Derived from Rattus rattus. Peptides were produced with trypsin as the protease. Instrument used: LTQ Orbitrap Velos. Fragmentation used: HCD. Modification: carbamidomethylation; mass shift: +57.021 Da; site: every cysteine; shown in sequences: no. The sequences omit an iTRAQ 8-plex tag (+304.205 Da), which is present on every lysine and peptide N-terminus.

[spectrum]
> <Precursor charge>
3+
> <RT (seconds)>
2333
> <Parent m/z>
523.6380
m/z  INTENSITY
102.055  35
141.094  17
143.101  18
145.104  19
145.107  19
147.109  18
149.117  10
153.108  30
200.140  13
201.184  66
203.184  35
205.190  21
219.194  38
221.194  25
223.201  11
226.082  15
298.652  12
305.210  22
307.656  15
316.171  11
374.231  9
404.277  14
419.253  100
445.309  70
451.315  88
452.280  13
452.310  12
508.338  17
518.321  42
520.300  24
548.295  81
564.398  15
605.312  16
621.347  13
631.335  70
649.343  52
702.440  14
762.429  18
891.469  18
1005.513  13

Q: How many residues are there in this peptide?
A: The peptide has 8 residues.

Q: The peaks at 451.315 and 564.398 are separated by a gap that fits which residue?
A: A difference of 113.083 is observed; it matches leucine or isoleucine (L/I), residue mass 113.084.

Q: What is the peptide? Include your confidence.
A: NETLENLK
How sure: 99%

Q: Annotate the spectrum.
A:
Imm-E: 102.055
whole tag: 305.210
b1: 419.253
y1: 451.315
a2: 520.300
b2: 548.295
y2: 564.398
a3: 621.347
b3-H2O: 631.335
b3: 649.343
b4: 762.429
b5: 891.469
b6: 1005.513

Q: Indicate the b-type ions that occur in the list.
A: b1, b2, b3, b4, b5 and b6.

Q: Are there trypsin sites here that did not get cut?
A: No site was missed.